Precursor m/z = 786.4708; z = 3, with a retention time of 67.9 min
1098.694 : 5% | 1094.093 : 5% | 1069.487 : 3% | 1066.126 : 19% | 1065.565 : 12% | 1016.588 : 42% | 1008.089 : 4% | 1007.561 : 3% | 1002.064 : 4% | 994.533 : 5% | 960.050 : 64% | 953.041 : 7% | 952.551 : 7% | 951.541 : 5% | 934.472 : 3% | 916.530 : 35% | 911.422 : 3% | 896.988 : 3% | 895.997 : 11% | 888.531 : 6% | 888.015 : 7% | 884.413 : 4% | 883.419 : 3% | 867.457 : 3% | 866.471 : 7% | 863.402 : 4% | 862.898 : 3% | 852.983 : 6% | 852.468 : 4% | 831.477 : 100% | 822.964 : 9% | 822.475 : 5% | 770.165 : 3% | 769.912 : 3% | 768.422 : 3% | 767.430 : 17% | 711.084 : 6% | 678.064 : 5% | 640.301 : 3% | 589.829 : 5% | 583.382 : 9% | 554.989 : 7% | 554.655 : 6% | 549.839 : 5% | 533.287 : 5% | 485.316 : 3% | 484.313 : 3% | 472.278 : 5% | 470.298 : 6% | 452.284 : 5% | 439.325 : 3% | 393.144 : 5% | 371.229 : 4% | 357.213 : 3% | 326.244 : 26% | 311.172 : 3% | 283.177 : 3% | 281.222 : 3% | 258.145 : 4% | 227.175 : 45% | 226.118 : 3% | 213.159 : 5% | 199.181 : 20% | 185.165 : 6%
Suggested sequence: LLVISGIPTHLDEAVVRGAIRK (highly likely, 90%)
PTMs: none
Monoisotopic mass: 2356.3954 Da
Mass error: -2.1 ppm
Share of listed intensity explained: 69%
Cleavages seen: 8 of 21
Taxon: Mus musculus
Precursor neutral mass: 2356.391 Da
Identified fragments: int. LV-CO at 185.165; a2+ at 199.181; int. LV at 213.159; b2+ at 227.175; int. ISG at 258.145; b3+ at 326.244; int. VISG at 357.213; int. ISGI at 371.229; b4+ at 439.325; y9++ at 485.316; y10++ at 549.839; b6+ at 583.382; y19+++ at 678.064; y20+++ at 711.084; y15-H2O++ at 822.475; y15-NH3++ at 822.964; y15++ at 831.477; y16++ at 888.015; y17++ at 916.530; y18-NH3++ at 951.541; y18++ at 960.050; y19-NH3++ at 1008.089; y19++ at 1016.588; y20++ at 1066.126; y10+ at 1098.694

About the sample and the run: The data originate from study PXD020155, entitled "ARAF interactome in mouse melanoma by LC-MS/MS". The analysed material came from Mus musculus. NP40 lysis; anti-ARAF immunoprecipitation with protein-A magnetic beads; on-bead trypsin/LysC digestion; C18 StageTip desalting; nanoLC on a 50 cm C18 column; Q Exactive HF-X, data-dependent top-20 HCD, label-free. Sample details: strain: NRAS-mutated mouse melanoma cells; material: cultured melanoma cells; medium: HAM F-12 with 10% fetal bovine serum; extract: anti-ARAF immunoprecipitation, on-bead tryptic digest. The sample was digested using trypsin. Instrument = Q Exactive HF-X; fragmentation = HCD.